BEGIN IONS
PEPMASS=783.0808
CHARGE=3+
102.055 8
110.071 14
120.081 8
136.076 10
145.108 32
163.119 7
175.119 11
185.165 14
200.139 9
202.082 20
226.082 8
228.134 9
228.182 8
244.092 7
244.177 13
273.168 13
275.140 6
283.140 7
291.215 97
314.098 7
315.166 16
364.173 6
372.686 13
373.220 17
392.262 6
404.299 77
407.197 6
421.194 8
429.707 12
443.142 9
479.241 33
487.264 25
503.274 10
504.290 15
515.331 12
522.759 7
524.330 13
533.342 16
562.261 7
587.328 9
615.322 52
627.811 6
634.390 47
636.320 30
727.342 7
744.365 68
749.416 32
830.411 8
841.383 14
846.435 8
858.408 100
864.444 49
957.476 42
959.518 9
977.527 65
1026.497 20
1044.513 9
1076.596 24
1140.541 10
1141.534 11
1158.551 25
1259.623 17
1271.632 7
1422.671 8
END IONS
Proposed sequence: [+144.1021]-VENQENVSNLVIDDTELK[+144.1021] (prob. 0.99)
Molecular formula: C94[13C]6H167N25[15N]2O37; Monoisotopic mass: 2346.2158 Da; Precursor mass error: +2.0 ppm; Share of listed intensity explained: 76%; Backbone bonds with an ion: 17 of 17; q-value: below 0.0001; Source protein: Adenylyl cyclase-associated protein 1 (Cap1, P40124); Species: Mus musculus; Neutral mass: 2346.221 Da; Order not fixed by the main ion series: none
Identified fragments: {"b6": 858.408, "y1": 291.215, "y2": 404.299, "b5": 744.365, "y7": 977.527, "b4": 615.322, "y6": 864.444, "y4": 634.390, "b7": 957.476, "y5": 749.416, "whole tag": 145.108, "b3": 487.264, "b9": 1158.551, "y8": 1076.596, "b8-H2O": 1026.497, "int. SN": 202.082, "b2": 373.220, "int. SNL": 315.166, "y3": 533.342, "b6-NH3": 841.383, "b1": 244.177, "y3-H2O": 515.331, "b9-NH3": 1141.534, "b9-H2O": 1140.541, "int. NL": 228.134, "int. NL-CO": 200.139, "y7-H2O": 959.518, "b8": 1044.513, "a4": 587.328, "y6-H2O": 846.435, "immonium E": 102.055, "int. EN-H2O": 226.082, "a6": 830.411, "b5-NH3": 727.342, "int. EN": 244.092, "b10": 1271.632}

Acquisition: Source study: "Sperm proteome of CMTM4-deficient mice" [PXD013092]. This one is from Mus musculus. Recorded for this sample: material: sperm; itraq mix: Cmtm4 knockout and wild type. The digesting enzyme was trypsin. Acquired on Q Exactive.